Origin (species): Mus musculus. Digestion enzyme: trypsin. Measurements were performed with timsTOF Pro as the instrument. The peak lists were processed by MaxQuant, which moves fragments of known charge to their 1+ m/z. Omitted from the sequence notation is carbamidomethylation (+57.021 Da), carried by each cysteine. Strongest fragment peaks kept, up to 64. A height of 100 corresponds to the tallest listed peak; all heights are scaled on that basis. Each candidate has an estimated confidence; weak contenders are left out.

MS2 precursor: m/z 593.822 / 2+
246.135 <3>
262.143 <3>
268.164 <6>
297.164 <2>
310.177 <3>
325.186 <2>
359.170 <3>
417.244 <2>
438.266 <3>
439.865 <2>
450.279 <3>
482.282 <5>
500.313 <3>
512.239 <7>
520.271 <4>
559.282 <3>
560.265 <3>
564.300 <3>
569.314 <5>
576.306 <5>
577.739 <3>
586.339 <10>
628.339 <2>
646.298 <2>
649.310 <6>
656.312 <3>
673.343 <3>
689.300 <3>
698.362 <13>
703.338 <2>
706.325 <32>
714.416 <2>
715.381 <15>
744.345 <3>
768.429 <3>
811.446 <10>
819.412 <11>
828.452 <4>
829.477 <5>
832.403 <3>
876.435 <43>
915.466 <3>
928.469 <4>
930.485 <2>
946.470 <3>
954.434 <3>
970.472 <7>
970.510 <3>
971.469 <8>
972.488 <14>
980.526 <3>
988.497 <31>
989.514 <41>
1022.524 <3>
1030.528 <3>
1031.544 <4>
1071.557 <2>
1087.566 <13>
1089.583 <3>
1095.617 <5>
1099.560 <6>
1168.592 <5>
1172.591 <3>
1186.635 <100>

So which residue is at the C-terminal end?
R, that is, arginine.

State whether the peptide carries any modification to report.
Negative.

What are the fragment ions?
586.339 = y5, 715.381 = y6 +E, 828.452 = y7 +L, 988.497 = y8 +C, 1087.566 = y9 +V, 359.170 = b3 +VVC, 915.466 = b8, 482.282 = y4-NH3, 569.314 = y5-NH3, 698.362 = y6-NH3, 811.446 = y7-NH3, 970.472 = y8-H2O, 971.469 = y8-NH3, 1186.635 = precursor

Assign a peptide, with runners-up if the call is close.
VVCLESARPR (99%)

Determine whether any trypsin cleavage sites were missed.
Count: 0.

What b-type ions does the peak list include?
b3 and b8.

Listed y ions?
y5, y6, y7, y8 and y9.

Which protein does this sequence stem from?
LEM domain-containing protein 2 (Lemd2, Q6DVA0), residues 361 to 370.